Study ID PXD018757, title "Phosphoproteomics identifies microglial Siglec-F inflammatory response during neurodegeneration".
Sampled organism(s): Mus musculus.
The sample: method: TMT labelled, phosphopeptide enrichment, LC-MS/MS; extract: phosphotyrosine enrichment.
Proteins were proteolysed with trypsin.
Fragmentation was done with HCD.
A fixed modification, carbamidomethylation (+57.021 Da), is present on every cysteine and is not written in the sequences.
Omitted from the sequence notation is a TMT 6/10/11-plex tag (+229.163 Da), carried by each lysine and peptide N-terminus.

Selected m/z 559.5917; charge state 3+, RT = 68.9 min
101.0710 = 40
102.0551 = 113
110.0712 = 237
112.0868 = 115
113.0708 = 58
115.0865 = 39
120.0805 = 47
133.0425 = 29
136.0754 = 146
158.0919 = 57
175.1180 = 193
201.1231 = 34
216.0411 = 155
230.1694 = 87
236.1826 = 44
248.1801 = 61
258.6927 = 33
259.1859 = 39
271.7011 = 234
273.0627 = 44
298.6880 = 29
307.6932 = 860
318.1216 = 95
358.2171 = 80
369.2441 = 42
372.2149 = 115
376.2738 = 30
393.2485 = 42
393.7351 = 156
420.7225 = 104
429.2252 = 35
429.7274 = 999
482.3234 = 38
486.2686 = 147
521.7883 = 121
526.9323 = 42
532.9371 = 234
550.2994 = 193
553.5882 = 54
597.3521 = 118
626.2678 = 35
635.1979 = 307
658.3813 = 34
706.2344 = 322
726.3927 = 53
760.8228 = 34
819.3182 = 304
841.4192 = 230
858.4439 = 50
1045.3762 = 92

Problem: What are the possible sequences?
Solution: RLDEDLAGY(ph)CR (99%)

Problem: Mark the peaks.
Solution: immonium E (102.0551); immonium R-NH3 (112.0868); immonium C(cam) (133.0425); immonium Y (136.0754); y1-NH3 (158.0919); y1 (175.1180); immonium Y(ph) (216.0411); whole tag (230.1694); b3-H2O²⁺ (298.6880); b3²⁺ (307.6932); y2-NH3 (318.1216); b4²⁺ (372.2149); b5-H2O²⁺ (420.7225); b5²⁺ (429.7274); b2-NH3 (482.3234); b6²⁺ (486.2686); b7²⁺ (521.7883); prec-H3PO4³⁺ (526.9323); b8²⁺ (550.2994); prec-H2O³⁺ (553.5882); b3-NH3 (597.3521); y4 (635.1979); y5 (706.2344); b4-NH3 (726.3927); y6 (819.3182); b5-NH3 (841.4192); b5 (858.4439); y8-H2O (1045.3762)

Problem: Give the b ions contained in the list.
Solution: b3, b4, b5, b6, b7 and b8.

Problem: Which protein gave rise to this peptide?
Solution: 2',3'-cyclic-nucleotide 3'-phosphodiesterase (Cnp, P16330), residues 102 to 112.